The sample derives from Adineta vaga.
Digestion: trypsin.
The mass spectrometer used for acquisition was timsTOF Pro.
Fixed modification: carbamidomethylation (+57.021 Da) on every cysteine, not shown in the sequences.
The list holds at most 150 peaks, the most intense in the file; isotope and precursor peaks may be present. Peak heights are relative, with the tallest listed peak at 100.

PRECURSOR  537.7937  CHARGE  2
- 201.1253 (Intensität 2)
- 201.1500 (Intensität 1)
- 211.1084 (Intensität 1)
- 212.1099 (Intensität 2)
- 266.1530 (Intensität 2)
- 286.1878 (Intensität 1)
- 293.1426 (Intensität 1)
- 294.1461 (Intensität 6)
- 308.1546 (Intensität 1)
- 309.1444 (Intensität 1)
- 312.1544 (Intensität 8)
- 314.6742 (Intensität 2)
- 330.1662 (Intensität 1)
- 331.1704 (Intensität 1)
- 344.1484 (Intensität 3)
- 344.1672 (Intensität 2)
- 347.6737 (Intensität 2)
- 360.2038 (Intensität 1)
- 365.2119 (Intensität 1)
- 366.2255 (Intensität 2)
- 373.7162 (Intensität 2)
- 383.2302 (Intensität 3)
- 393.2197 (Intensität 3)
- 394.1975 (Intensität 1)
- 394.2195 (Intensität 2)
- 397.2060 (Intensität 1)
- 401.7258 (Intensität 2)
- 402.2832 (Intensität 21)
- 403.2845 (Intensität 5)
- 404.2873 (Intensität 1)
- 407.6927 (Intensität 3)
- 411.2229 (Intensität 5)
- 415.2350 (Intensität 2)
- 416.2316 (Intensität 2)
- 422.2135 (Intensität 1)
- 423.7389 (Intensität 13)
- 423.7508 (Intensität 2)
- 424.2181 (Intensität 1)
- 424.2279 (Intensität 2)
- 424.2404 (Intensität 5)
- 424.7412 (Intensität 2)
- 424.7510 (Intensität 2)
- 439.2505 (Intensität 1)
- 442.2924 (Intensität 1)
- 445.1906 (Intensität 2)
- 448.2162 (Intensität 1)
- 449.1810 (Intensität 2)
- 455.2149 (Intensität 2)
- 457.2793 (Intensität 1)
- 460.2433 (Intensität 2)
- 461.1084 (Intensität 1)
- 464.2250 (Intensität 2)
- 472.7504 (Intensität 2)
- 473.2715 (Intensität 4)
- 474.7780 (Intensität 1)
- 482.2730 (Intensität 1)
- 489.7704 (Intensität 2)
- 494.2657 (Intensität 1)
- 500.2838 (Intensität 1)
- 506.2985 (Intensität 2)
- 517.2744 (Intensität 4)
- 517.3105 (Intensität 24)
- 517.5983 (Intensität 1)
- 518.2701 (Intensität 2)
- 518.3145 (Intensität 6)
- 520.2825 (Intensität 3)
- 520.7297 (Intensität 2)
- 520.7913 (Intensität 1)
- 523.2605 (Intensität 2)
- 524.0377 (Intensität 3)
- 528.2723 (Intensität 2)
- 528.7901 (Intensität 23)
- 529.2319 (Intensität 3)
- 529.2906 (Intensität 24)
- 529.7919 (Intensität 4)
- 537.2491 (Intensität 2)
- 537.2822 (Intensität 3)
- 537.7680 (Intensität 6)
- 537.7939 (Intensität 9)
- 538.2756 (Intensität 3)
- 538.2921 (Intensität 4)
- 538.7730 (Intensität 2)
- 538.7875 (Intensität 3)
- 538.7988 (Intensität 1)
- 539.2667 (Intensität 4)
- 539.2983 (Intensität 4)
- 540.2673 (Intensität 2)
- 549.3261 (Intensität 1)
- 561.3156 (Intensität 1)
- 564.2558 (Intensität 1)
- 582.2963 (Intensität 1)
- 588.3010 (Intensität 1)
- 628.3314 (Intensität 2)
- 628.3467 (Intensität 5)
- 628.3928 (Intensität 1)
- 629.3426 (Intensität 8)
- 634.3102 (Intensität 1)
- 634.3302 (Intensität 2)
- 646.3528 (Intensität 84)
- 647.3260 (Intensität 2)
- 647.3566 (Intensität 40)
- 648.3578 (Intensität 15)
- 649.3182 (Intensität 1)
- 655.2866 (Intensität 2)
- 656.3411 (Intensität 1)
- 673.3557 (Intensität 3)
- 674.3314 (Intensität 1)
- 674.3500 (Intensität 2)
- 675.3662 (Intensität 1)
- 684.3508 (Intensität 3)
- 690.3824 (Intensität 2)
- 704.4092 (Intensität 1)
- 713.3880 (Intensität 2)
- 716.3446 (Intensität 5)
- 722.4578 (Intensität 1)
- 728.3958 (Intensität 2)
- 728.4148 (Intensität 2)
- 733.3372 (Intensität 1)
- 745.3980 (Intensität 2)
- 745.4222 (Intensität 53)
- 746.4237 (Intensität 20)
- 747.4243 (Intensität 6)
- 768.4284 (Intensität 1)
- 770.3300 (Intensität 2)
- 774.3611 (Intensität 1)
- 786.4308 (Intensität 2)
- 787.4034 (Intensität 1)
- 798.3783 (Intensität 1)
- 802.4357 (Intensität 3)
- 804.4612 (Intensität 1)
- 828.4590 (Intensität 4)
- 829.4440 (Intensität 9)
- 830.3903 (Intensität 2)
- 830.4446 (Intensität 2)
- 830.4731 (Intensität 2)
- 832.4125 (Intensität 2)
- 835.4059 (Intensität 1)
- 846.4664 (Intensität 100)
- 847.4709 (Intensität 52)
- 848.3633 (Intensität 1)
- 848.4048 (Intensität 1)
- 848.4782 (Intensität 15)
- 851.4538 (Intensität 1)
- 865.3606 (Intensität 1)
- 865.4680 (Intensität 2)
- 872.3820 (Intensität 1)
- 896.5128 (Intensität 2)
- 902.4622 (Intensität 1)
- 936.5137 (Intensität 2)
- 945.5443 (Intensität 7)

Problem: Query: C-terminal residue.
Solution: The residue is arginine (R).

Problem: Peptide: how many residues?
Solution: Its length is 9 residues.

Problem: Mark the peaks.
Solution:
402.2832  y3+
517.3105  y4+
646.3528  y5+
745.4222  y6+
846.4664  y7+
423.7389  y7++
945.5443  y8+
473.2715  y8++
330.1662  b3+
286.1878  y2-NH3+
500.2838  y4-NH3+
628.3467  y5-H2O+
314.6742  y5-H2O++
728.3958  y6-NH3+
828.4590  y7-H2O+
829.4440  y7-NH3+
211.1084  b2-H2O+
312.1544  b3-H2O+
411.2229  b4-H2O+
201.1253  a2+
528.7901  precursor-H2O++
537.7939  precursor++
344.1484  internal-VED
445.1906  internal-TVED
403.2845  y3+ isotope
404.2873  y3+ 2nd isotope
518.3145  y4+ isotope
529.2906  precursor-H2O++ isotope
529.7919  precursor-H2O++ 2nd isotope
538.2921  precursor++ isotope
538.7988  precursor++ 2nd isotope
647.3566  y5+ isotope
648.3578  y5+ 2nd isotope
746.4237  y6+ isotope
747.4243  y6+ 2nd isotope
830.4446  y7-NH3+ isotope
847.4709  y7+ isotope
848.4782  y7+ 2nd isotope

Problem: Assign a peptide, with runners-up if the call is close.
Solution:
1. EVTVEDVKR 0.99

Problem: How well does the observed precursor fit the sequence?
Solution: m/z (calc) = 537.7931; error = +1.1 ppm.

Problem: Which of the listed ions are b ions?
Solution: b3.

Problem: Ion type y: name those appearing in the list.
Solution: y3, y4, y5, y6, y7 and y8.